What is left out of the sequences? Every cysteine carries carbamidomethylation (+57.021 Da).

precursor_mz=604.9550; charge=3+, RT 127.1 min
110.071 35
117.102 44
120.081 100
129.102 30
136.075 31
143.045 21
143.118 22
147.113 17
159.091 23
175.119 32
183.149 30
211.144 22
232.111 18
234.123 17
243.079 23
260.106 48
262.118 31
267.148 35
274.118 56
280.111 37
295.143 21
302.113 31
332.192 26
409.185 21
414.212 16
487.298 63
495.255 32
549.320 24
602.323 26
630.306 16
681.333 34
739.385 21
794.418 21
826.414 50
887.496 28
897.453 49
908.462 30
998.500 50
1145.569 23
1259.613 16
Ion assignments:
| m/z | ion |
|---|---|
| 120.081 | Imm-F |
| 487.298 | y5+ |
| 826.414 | y8+ |
| 998.500 | y10+ |
| 897.453 | y9+ |
| 260.106 | b2+ |
| 267.148 | FF-CO internal |
| 110.071 | Imm-H |
| 175.119 | y1+ |
| 262.118 | FN internal |
| 602.323 | y6+ |
| 1145.569 | y11+ |
| 409.185 | FFN internal |
| 739.385 | y7+ |
| 295.143 | FF internal |
| 232.111 | a2+ |
| 234.123 | FN-CO internal |
| 630.306 | y12++ |
| 1259.613 | y12+ |
Suggested sequence: VCFFNFTASHDGVGVR
Assignment confidence: 99%
Precursor mass error: +1.0 ppm; Matched intensity: 53%; Neutral mass: 1811.843 Da; Order not shown by the fragments: V1-C2, G12-V15

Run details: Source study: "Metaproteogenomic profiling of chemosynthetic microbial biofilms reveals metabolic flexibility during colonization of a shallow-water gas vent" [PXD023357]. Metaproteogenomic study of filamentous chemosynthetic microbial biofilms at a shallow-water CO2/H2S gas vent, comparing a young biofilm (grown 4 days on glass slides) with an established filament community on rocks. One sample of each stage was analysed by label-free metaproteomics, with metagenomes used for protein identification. The sample: organism: microbial mat metagenome (Epsilon- and Gammaproteobacteria); material: filamentous microbial biofilm; setting: shallow-water marine gas vent, about 3 m depth; extract: total protein, Laemmli buffer and urea, in-gel trypsin digest; method: label-free nanoLC-MS/MS, C18, Q Exactive HF, data-dependent acquisition. The sample was digested using trypsin.